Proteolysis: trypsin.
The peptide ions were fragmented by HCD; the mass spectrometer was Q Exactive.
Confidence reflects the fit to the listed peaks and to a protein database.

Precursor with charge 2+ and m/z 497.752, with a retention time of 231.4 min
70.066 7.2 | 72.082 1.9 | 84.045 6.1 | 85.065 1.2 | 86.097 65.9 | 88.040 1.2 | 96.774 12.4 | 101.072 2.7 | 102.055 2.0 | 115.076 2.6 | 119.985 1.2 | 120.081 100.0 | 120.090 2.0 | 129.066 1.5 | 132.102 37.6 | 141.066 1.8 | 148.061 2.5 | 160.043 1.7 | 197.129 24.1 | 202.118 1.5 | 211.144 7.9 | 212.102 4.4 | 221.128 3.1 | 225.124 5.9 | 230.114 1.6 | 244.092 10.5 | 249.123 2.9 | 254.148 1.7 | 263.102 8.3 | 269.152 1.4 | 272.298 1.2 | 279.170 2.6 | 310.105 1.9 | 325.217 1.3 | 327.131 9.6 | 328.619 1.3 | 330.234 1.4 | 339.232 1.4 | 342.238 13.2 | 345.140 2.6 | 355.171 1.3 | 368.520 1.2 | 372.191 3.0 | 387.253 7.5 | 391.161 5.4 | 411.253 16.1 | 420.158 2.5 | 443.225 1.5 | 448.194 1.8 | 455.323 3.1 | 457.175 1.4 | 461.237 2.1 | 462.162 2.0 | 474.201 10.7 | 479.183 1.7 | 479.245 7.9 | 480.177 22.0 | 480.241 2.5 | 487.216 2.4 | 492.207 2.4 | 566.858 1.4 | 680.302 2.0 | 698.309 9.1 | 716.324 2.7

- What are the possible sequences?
    (pyro)-QLFDQTFI (confidence 90%)

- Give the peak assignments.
  84.045	a1
86.097	immonium L/I
88.040	immonium D
101.072	immonium Q
120.081	immonium F
132.102	y1
197.129	a2
202.118	int QT-CO
212.102	int QT-H2O
221.128	int TF-CO
225.124	b2
230.114	int QT
244.092	int DQ
249.123	int TF
263.102	int FD
279.170	y2
327.131	int DQT-H2O
345.140	int DQT
372.191	b3
391.161	int FDQ
487.216	b4
492.207	int FDQT
698.309	b6-H2O
716.324	b6